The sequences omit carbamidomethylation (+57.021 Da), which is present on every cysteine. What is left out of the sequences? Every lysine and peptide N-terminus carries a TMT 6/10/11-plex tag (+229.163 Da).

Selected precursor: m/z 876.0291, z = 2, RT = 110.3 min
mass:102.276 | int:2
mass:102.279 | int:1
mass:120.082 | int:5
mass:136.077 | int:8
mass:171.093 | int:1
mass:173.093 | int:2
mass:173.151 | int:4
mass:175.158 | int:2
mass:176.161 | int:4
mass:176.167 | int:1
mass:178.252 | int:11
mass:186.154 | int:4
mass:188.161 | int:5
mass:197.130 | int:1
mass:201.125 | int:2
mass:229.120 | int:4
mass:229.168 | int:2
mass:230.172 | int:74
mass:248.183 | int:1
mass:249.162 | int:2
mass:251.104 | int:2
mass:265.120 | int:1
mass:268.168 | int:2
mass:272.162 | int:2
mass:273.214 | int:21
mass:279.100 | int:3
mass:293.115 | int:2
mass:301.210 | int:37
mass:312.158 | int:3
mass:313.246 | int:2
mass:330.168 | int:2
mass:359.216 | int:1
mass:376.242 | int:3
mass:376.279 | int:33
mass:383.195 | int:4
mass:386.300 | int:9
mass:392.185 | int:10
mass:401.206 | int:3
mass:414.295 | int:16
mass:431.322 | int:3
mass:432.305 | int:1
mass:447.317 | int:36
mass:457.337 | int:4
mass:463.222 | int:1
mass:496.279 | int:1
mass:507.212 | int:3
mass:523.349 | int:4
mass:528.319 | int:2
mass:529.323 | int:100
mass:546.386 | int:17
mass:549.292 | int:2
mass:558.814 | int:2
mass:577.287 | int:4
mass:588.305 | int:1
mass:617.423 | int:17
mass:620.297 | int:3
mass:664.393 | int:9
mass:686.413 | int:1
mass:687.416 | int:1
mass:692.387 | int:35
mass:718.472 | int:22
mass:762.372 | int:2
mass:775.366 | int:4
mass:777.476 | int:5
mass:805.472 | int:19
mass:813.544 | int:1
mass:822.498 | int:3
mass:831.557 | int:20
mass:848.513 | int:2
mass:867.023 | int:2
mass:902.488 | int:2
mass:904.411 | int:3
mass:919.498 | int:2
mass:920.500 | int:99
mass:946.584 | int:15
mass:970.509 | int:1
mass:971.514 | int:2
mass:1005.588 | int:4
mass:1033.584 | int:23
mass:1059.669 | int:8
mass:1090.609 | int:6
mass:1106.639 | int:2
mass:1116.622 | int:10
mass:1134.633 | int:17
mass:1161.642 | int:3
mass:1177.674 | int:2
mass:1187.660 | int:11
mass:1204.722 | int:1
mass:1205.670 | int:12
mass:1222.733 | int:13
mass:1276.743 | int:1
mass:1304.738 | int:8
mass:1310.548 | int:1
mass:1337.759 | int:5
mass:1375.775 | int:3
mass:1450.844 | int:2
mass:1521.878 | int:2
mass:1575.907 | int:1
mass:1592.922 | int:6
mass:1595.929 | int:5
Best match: ALDYLDITAVAK, confident
Modifications: only the fixed ones | Formula: C75[13C]8H137N15[15N]2O23 | Calculated monoisotopic mass: 1750.0282 Da | Error: +8.8 ppm | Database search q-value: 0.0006 | Protein: Hydrogen:quinone oxidoreductase (Dhaf_2742, B8FWF6) | Protein positions: 112-123 | Species: Desulfitobacterium hafniense | Neutral mass: 1750.044 Da | Specificity: one end was not made by the enzyme | Residues whose order the peaks leave open: none
Explained peaks: 136.08 -> imm(Y) | 173.09 -> internal-TA | 201.13 -> internal-LD-28 | 229.12 -> internal-LD | 230.17 -> whole tag | 251.10 -> internal-DY-28 | 272.16 -> internal-TAV | 273.21 -> a1 | 279.10 -> internal-DY | 301.21 -> b1 | 312.16 -> internal-DIT-18 | 330.17 -> internal-DIT | 376.28 -> y1 | 386.30 -> a2 | 392.19 -> internal-LDY | 401.21 -> internal-DITA | 414.30 -> b2 | 447.32 -> y2 | 507.21 -> internal-DYLD | 529.32 -> b3 | 546.39 -> y3 | 617.42 -> y4 | 664.39 -> a4 | 692.39 -> b4 | 718.47 -> y5 | 777.48 -> a5 | 805.47 -> b5 | 813.54 -> y6-18 | 831.56 -> y6 | 867.02 -> precursor-18^2+ | 902.49 -> b6-18 | 920.50 -> b6 | 946.58 -> y7 | 1005.59 -> a7 | 1033.58 -> b7 | 1059.67 -> y8 | 1106.64 -> a8 | 1116.62 -> b8-18 | 1134.63 -> b8 | 1177.67 -> a9 | 1187.66 -> b9-18 | 1204.72 -> y9-18 | 1205.67 -> b9 | 1222.73 -> y9 | 1276.74 -> a10 | 1304.74 -> b10 | 1337.76 -> y10 | 1375.78 -> b11 | 1450.84 -> y11

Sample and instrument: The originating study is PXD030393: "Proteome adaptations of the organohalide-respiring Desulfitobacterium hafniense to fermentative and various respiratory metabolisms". Organism(s): Desulfitobacterium hafniense DCB-2. Cell pellets sonicated, SDS-solubilised, FASP digestion with Lys-C/trypsin, TMT10plex labelling, pooled, OFF-Gel fractionation into 12 fractions; nano RP C18 LC on Orbitrap Fusion Lumos, top-speed DDA with HCD. Sample details: strain: DCB-2; material: cells; extract: OFF-Gel peptide fraction; fraction: 01. Enzyme used for proteolysis: trypsin. Acquisition: HCD on Orbitrap Fusion Lumos.